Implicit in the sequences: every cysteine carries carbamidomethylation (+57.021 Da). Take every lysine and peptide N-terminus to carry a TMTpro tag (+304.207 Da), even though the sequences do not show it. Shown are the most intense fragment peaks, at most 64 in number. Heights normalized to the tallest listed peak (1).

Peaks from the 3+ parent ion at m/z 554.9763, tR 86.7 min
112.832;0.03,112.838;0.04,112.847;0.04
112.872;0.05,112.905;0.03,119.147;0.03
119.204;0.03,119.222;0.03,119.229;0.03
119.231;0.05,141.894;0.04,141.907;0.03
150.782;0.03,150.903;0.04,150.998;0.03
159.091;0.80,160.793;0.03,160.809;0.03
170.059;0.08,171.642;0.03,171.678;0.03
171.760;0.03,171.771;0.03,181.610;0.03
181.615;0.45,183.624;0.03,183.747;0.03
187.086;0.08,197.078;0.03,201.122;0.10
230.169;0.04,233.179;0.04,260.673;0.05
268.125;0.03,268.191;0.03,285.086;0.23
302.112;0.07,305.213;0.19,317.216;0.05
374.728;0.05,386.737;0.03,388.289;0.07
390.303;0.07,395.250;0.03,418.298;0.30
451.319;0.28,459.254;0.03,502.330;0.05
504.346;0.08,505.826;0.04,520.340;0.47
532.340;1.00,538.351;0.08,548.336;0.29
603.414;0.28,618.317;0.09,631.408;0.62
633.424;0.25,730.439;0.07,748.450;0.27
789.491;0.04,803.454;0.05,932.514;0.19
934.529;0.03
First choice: LNVWDLS[Phospho]K [confident, 99%]
Bond coverage: 6 of 7 | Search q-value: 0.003 | Observed mass: 1661.907 Da
Peak assignments:
mz,ion
532.34,b_2
159.09,Imm-W
631.41,b_3
520.34,y_2-98
418.30,b_1
603.41,a_3
451.32,y_1
748.45,y_4-98
633.42,y_3-98
932.51,b_5
305.21,whole tag
618.32,y_2
504.35,a_2
390.30,a_1
302.11,int WD
317.22,y_3-98(2+)
260.67,y_2-98(2+)
374.73,y_4-98(2+)
934.53,y_5-98

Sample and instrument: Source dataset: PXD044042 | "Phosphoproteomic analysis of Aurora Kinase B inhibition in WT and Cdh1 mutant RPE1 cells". Taxon: Homo sapiens. The sample: strain: RPE1; material: cells; tmt mix: wild type and Cdh1 mutant, barasertib and untreated. Peptides were produced with trypsin as the protease. Setup: Orbitrap Eclipse, HCD.